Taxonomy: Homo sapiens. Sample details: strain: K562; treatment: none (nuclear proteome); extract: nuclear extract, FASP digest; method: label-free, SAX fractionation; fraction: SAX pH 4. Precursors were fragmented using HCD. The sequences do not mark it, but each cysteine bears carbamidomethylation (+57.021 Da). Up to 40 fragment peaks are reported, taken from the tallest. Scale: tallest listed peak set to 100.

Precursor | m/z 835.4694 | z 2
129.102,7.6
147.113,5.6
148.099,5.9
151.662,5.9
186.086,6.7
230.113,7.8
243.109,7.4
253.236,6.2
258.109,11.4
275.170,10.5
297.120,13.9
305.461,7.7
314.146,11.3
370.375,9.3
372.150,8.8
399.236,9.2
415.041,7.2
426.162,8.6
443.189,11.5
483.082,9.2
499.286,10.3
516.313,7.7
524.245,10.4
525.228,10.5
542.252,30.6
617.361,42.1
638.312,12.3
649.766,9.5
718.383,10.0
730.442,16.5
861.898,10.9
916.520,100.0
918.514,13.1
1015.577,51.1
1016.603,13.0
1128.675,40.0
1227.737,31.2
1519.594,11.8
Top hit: ANQEVLVWLTQLQK (99%)
Error: +2.6 ppm; Matched intensity: 80%; Bonds covered: 11 of 13
Labelled peaks:
- 129.10: y1-H2O
- 147.11: y1
- 186.09: b2
- 230.11: int TQ
- 243.11: int NQ
- 258.11: int QE
- 275.17: y2
- 297.12: b3-NH3
- 314.15: b3
- 372.15: int NQE
- 399.24: int LVW
- 426.16: b4-NH3
- 443.19: b4
- 499.29: y4-NH3
- 516.31: y4
- 524.25: b5-H2O
- 525.23: b5-NH3
- 542.25: b5
- 617.36: y5
- 638.31: b6-NH3
- 730.44: y6
- 916.52: y7
- 1015.58: y8
- 1128.68: y9
- 1227.74: y10